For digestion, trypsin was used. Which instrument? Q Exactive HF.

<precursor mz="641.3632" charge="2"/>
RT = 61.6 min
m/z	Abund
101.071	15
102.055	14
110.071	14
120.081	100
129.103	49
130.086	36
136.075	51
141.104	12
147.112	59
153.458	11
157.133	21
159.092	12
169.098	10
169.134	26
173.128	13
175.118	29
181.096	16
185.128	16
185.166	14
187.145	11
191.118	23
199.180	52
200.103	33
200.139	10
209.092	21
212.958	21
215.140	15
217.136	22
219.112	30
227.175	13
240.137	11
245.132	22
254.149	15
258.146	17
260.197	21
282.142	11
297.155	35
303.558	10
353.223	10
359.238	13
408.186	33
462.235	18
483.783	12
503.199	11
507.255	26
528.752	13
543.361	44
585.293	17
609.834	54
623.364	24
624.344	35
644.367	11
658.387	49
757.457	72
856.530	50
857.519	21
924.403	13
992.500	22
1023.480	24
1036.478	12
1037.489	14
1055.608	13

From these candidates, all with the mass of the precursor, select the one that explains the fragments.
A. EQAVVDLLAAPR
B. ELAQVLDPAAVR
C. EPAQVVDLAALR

Answer: C

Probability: 0.99
Assignments:
757.46	y7
856.53	y8
658.39	y6
543.36	y5
297.16	int PAQ
624.34	b6
408.19	b4-H2O
175.12	y1
507.26	b5-H2O
209.09	b2-H2O
101.07	imm. Q
102.06	a1
1055.61	y10
359.24	y3
483.78	y9-H2O 2+